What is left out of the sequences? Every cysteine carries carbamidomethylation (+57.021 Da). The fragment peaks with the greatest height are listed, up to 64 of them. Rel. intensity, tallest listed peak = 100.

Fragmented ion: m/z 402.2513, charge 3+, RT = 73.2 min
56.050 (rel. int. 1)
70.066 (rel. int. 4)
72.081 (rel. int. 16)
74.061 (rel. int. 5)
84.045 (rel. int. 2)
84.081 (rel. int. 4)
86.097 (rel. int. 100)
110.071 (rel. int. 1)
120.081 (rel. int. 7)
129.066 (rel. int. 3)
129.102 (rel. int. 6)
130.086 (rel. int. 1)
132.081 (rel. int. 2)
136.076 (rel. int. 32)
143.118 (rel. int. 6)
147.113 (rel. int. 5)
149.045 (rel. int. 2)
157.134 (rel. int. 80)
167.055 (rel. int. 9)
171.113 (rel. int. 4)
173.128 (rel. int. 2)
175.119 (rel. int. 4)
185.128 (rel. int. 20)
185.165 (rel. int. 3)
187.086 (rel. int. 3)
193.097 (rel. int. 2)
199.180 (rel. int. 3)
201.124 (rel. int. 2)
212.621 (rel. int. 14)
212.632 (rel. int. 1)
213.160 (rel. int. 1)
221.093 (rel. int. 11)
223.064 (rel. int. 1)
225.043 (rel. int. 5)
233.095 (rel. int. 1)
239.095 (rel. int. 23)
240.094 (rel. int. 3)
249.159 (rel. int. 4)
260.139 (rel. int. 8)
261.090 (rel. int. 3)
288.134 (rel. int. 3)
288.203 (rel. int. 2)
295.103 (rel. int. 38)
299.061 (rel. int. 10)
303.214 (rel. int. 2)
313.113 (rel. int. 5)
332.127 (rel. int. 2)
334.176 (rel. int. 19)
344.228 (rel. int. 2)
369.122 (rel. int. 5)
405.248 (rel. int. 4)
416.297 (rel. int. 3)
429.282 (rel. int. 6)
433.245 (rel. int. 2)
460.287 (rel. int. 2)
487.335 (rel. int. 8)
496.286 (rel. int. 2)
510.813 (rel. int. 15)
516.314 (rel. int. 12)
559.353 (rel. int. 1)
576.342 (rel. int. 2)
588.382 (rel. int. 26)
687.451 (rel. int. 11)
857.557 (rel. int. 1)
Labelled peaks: 72.081 is imm. V, 74.061 is y1(2+), 84.081 is imm. K-NH3, 86.097 is imm. L/I, 129.102 is y1-H2O, 130.086 is y1-NH3, 136.076 is imm. Y, 143.118 is int. GL-CO, 147.113 is y1, 157.134 is a2, 171.113 is int. GL, 173.128 is int. VT-CO, 185.128 is b2, 185.165 is int. LV-CO, 193.097 is int. YG-CO, 201.124 is int. VT, 213.160 is int. LV, 221.093 is int. YG, 303.214 is y2, 334.176 is int. LYG, 344.228 is y6(2+), 416.297 is y3, 429.282 is y8(2+), 433.245 is int. YGLV, 487.335 is y4, 510.813 is y9(2+), 588.382 is y5, 687.451 is y6, 857.557 is y8
Top hit: ALYGLVTALRK
Probability: 99%
Modified residues: none; Elemental formula: C56H97N15O14; Share of listed intensity explained: 67%; Source protein: Fatty acid synthase subunit beta, fungi type (CNAG_02099, J9VVH4); Location: 400-410; Species: Cryptococcus neoformans; Observed mass: 1203.732 Da; Stretches of unproven order: A1-L2, G4-L5

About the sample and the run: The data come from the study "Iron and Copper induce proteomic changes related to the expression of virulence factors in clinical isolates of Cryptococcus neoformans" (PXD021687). The analysed material came from Cryptococcus neoformans VNI. Protease: trypsin. Run on Q Exactive HF.